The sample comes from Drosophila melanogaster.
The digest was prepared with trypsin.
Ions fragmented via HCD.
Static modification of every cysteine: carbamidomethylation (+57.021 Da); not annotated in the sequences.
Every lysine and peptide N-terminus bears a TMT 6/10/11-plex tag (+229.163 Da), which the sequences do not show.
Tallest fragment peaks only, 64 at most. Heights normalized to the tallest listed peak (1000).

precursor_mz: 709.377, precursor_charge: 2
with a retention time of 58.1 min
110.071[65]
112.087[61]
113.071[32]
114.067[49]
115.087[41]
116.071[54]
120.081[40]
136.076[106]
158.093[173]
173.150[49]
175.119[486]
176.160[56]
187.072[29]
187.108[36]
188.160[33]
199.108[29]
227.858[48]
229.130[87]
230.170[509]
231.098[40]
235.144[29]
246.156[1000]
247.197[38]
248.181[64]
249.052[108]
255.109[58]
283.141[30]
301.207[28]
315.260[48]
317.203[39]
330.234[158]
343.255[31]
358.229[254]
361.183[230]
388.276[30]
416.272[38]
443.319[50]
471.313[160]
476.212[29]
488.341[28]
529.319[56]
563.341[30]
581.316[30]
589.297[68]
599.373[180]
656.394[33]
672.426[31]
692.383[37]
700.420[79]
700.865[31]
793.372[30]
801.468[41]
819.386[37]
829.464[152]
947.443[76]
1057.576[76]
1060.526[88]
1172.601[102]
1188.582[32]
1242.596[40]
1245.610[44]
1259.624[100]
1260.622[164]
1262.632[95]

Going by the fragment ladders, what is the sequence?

The neutral mass of the precursor (m/z 709.377, 2+) is 1416.739 Da.

y ions: C-terminus first, starting mass water plus a proton (19.018):
y1 175.119: +156.101 = R
y2 246.156: +71.037 = A
y3 361.183: +115.027 = D
y4 476.212: +115.029 = D
y5 589.297: +113.085 = L/I
y7 819.386: +230.089 = perhaps E + T, or M + V (order unknown)
y8 947.443: +128.057 = Q
y9 1060.526: +113.083 = L/I
MH+ - last y ion: 357.22 = Q with the terminal +229.16

b ladder as read from the N-terminus, with a proton (1.007) as the base:
b1 358.229: +357.222 = Q with the terminal +229.16
b2 471.313: +113.084 = L/I
b3 599.373: +128.060 = Q
b4 700.420: +101.047 = T
b5 829.464: +129.044 = E
b7 1057.576: +228.112 = perhaps D + L/I, or E + V, or M + P (order unknown)
b8 1172.601: +115.025 = D
Whole peptide (MH+, less water) minus the last b ion: 227.14 = perhaps A + R, or L/I + N, or Q + V (order unknown)

Result: QLQTELDDAR, 1416.741 Da (calculated). These steps cannot tell L from I.

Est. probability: 99%
Marked peaks: [(112.087, "R-NH3 immonium"), (158.093, "y1-NH3"), (175.119, "y1"), (187.072, "int(DA)"), (229.130, "y2-NH3"), (230.170, "cleaved tag"), (231.098, "int(TE)"), (246.156, "y2"), (330.234, "a1"), (358.229, "b1"), (361.183, "y3"), (443.319, "a2"), (471.313, "b2"), (476.212, "y4"), (589.297, "y5"), (599.373, "b3"), (672.426, "a4"), (700.420, "b4"), (700.865, "parent-NH3²⁺"), (801.468, "a5"), (819.386, "y7"), (829.464, "b5"), (947.443, "y8"), (1057.576, "b7"), (1060.526, "y9"), (1172.601, "b8")]